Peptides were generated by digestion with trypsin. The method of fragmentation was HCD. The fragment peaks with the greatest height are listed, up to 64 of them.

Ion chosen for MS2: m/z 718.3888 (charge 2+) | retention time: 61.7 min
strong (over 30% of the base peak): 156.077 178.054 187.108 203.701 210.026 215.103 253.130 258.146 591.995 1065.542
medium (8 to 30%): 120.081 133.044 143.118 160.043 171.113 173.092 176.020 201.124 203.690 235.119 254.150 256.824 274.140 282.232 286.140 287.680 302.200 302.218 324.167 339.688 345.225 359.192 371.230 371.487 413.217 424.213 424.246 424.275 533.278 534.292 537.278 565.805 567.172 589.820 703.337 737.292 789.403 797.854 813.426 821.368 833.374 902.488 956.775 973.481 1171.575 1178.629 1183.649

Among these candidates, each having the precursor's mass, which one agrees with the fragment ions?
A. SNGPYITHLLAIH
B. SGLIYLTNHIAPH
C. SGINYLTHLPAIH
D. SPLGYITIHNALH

Select B (SGLIYLTNHIAPH).

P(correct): 99%
Annotated peaks: 156.08 [y(1)] | 235.12 [y(2)-H2O] | 253.13 [y(2)] | 258.15 [b(3)] | 324.17 [y(3)] | 371.23 [b(4)] | 533.28 [y(9)^2+] | 534.29 [b(5)] | 589.82 [y(10)^2+] | 789.40 [y(7)] | 902.49 [y(8)] | 1065.54 [y(9)] | 1178.63 [y(10)] | 1183.65 [b(11)]